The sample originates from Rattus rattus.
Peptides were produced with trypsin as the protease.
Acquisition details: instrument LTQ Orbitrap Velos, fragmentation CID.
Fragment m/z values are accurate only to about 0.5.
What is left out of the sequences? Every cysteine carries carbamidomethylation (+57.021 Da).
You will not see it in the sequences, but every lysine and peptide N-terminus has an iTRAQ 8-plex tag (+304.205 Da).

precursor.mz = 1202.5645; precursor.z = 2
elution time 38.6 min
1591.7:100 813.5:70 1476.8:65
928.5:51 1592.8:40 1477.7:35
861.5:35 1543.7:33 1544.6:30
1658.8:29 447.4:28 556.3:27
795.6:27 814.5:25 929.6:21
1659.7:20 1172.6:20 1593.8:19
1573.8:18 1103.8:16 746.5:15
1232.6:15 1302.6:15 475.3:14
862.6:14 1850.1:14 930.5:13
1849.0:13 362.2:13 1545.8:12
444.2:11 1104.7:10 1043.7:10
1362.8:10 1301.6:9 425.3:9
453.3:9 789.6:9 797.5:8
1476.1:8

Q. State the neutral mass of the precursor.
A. In daltons, 2403.114, from (m/z − 1.00728) × 2.

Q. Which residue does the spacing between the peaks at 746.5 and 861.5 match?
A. A residue mass of 115.0, that of aspartate (D), matches the observed gap of 115.0.

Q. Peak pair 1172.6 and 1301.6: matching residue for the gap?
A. Observed 129.0, residue mass 129.0, matched to glutamate (E).

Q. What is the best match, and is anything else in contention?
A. GIRDDIEEEDDQEAYFR (secure)

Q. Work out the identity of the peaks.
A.
362.2 → b1
447.4 → a2
475.3 → b2
556.3 → y4
746.5 → b4
813.5 → y6
814.5 → y6 iso1
861.5 → b5
862.6 → b5 iso1
928.5 → y7
929.6 → y7 iso1
1043.7 → y8
1103.8 → b7
1104.7 → b7 iso1
1172.6 → y9
1232.6 → b8
1301.6 → y10
1476.8 → b10
1477.7 → b10 iso1
1543.7 → y12
1544.6 → y12 iso1
1573.8 → b11-H2O
1591.7 → b11
1592.8 → b11 iso1
1658.8 → y13
1659.7 → y13 iso1
1849.0 → b13
1850.1 → b13 iso1

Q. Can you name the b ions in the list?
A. b1, b2, b4, b5, b7, b8, b10, b11 and b13.

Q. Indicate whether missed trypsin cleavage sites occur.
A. No cut occurred after R3, so the count is 1.

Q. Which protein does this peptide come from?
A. ATP-dependent RNA helicase DDX42 (Ddx42, A0A8I5ZLP6, Rattus norvegicus), residues 200 to 216.

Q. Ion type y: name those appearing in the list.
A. y4, y6, y7, y8, y9, y10, y12 and y13.